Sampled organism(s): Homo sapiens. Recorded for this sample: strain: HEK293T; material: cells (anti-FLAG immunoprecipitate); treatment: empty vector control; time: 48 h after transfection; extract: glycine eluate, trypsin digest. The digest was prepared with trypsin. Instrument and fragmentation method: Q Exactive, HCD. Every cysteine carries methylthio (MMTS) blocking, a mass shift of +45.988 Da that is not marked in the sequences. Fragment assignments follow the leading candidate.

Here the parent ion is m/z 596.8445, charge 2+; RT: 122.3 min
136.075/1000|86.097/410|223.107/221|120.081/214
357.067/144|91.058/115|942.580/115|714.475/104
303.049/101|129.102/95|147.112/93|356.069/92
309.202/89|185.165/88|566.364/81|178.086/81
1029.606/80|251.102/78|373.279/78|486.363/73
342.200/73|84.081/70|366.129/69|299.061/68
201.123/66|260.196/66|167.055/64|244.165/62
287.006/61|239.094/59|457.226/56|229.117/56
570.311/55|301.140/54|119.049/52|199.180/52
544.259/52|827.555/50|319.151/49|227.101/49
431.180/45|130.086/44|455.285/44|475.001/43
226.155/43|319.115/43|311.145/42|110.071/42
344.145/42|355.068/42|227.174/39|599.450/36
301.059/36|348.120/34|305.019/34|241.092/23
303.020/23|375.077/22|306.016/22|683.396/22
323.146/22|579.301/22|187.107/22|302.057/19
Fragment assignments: 84.081 [imm K-NH3]; 86.097 [imm L/I]; 129.102 [y_1-H2O]; 130.086 [y_1-NH3]; 136.075 [imm Y]; 147.112 [y_1]; 199.180 [internal II-CO]; 201.123 [internal DI-CO]; 223.107 [a_2]; 227.174 [internal II]; 229.117 [internal DI]; 251.102 [b_2]; 260.196 [y_2]; 342.200 [internal IDI]; 344.145 [internal DID]; 348.120 [b_3-H2O]; 366.129 [b_3]; 373.279 [y_3]; 455.285 [internal IDII]; 457.226 [internal DIDI]; 486.363 [y_4]; 599.450 [y_5]; 714.475 [y_6]; 827.555 [y_7]; 942.580 [y_8]; 1029.606 [y_9]
Ranking:
* YSDIDIILLK | 0.99
PTMs: none | Formula: C56H93N11O17 | Calculated mass: 1191.6751 Da | Share of listed intensity explained: 59% | Bonds covered: 9 of 9 | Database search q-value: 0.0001 | Protein match: Transportin-1 (TNPO1, Q92973) | Location: 318-327 | Measured neutral mass: 1191.674 Da